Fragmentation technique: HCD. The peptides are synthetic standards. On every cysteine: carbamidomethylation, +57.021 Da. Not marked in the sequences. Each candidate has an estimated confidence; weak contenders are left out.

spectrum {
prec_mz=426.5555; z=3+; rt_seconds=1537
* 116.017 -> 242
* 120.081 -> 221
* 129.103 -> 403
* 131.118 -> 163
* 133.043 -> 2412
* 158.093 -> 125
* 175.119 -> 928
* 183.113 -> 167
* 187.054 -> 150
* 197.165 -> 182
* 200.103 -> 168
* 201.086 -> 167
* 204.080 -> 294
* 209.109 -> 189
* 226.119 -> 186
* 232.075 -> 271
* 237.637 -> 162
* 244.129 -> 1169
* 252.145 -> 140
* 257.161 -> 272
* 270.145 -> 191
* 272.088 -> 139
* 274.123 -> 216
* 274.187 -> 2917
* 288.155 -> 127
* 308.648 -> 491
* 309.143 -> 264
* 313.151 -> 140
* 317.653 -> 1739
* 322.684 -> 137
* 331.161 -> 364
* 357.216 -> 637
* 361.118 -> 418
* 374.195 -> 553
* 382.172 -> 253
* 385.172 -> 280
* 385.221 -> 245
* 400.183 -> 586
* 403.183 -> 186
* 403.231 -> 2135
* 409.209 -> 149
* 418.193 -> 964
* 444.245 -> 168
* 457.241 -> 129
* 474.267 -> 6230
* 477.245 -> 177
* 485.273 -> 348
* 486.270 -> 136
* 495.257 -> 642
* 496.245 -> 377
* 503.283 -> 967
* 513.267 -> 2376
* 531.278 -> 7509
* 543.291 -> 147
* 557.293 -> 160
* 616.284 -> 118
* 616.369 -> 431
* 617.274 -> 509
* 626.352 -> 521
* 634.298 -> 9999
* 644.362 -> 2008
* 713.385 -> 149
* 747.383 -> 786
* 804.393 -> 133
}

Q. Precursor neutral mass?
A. 1276.645 Da, calculated as (m/z − 1.00728) × 3.

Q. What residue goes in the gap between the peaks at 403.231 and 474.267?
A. A gap of 71.036 fits alanine (A), residue mass 71.037.

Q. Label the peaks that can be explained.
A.
* 175.119 = y1 +R
* 274.187 = y2 +V
* 403.231 = y3 +E
* 474.267 = y4 +A
* 237.637 = y4²⁺
* 634.298 = y5 +C
* 317.653 = y5²⁺
* 747.383 = y6 +I
* 374.195 = y6²⁺
* 244.129 = b2 +KD
* 331.161 = b3 +S
* 418.193 = b4 +S
* 531.278 = b5 +I
* 644.362 = b6 +I
* 322.684 = b6²⁺
* 804.393 = b7 +C
* 158.093 = y1-NH3
* 257.161 = y2-NH3
* 385.221 = y3-H2O
* 457.241 = y4-NH3
* 616.284 = y5-H2O
* 617.274 = y5-NH3
* 308.648 = y5-H2O²⁺
* 309.143 = y5-NH3²⁺
* 226.119 = b2-H2O
* 313.151 = b3-H2O
* 400.183 = b4-H2O
* 201.086 = b4-NH3²⁺
* 513.267 = b5-H2O
* 626.352 = b6-H2O
* 503.283 = a5
* 616.369 = a6
* 204.080 = internal-CA-CO
* 232.075 = internal-CA
* 270.145 = internal-SSI-H2O
* 274.123 = internal-IC
* 288.155 = internal-SSI
* 361.118 = internal-CAE
* 403.183 = internal-DSSI
* 133.043 = imm. C(cam)

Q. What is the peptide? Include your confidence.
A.
* KDSSIICAEVR	0.99

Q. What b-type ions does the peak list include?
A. b2, b3, b4, b5, b6 and b7.

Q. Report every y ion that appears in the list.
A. y1, y2, y3, y4, y5 and y6.